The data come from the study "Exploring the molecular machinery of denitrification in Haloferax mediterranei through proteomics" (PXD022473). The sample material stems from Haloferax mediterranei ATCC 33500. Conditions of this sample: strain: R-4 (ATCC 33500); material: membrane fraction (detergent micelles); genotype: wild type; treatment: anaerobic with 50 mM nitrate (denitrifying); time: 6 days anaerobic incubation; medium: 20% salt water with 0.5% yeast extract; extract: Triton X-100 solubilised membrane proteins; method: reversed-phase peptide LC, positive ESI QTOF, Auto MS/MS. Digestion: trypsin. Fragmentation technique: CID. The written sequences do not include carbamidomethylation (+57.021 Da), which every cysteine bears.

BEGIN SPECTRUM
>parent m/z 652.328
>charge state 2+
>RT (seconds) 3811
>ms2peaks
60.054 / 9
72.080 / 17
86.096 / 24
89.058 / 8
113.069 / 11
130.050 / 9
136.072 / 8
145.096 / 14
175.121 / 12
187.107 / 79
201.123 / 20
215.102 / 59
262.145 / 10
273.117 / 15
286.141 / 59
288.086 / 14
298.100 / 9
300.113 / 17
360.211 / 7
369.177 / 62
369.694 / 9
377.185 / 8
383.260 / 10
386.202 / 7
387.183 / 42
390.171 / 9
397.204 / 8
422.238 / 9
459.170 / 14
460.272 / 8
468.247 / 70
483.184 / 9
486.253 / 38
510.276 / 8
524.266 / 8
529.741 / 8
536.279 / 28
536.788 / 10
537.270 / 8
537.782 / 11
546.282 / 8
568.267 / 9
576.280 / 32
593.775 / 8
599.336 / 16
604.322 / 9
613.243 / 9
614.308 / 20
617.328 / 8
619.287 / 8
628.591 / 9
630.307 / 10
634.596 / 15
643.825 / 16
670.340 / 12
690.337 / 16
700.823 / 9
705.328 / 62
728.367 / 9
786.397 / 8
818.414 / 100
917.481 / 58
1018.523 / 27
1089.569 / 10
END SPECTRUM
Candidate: no confident match